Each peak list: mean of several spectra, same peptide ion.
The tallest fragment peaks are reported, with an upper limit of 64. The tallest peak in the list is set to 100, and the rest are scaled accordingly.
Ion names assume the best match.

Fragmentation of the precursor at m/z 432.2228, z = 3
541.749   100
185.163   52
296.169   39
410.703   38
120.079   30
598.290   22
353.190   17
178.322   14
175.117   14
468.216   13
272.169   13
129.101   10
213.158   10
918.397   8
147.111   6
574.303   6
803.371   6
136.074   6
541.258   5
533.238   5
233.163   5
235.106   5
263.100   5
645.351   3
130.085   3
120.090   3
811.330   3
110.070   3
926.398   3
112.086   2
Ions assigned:
immonium R-NH3: 112.086
immonium F: 120.079
immonium Y: 136.074
y1+: 175.117
a2+: 185.163
b2+: 213.158
internal-FD-CO: 235.106
internal-FD: 263.100
y2+: 272.169
y4++: 296.169
y6++: 410.703
y7++: 468.216
y8-NH3++: 533.238
y8++: 541.749
y4-NH3+: 574.303
y9++: 598.290
y6-NH3+: 803.371
y7-NH3+: 918.397
Call: VIFDNN[Deamidated]YRPR (0.55) or VIFDN[Deamidated]NYRPR (0.40)
Too few site-determining ions to place the modification firmly.

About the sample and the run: The sample was prepared from Escherichia coli. These are HCD spectra.